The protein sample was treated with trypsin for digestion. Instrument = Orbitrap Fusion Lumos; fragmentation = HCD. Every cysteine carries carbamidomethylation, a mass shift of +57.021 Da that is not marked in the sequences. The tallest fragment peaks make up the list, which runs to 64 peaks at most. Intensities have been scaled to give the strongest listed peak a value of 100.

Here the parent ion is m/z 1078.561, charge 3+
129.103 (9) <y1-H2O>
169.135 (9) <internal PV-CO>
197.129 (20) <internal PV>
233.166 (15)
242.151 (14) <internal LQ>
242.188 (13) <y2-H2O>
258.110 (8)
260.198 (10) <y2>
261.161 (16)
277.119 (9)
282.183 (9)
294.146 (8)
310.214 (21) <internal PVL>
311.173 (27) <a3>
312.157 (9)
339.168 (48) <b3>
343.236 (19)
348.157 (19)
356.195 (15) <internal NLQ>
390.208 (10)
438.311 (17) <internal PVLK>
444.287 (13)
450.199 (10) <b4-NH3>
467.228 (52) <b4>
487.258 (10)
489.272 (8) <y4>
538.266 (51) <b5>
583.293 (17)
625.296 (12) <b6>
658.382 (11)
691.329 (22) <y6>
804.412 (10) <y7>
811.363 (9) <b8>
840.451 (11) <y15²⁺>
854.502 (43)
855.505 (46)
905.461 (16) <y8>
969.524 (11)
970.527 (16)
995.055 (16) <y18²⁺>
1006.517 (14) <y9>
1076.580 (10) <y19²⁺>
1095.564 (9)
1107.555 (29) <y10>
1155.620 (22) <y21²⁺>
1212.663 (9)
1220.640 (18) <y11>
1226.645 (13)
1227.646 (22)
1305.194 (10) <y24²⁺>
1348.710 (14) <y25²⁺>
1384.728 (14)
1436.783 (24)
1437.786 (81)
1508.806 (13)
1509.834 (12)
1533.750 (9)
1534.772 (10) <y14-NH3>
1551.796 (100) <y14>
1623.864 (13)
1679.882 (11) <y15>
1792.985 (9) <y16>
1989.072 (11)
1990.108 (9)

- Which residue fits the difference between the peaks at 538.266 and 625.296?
  The match is serine (S): gap 87.030, residue mass 87.032.

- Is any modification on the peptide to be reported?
  Yes, the peptide carries cyclisation to pyroglutamate on the N-terminus.

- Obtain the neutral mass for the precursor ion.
  3232.661 Da, found by subtracting 1.00728 from the m/z and multiplying the difference by 3.

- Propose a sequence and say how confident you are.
  [Gln->pyro-Glu]-QNLQASGEITGYPVLKPAYLTTTLSDNDLK
Assignment confidence: very high, 99%
Other contenders: -
Likely co-fragmented peptide: IFEAADAPIAWDPVDVTPVK (2+, m/z 1077.56): b2 261.161, y3 343.236, y4 444.287, y6 658.382, y8 854.502, y9 969.524, y11 1226.645, y13 1436.783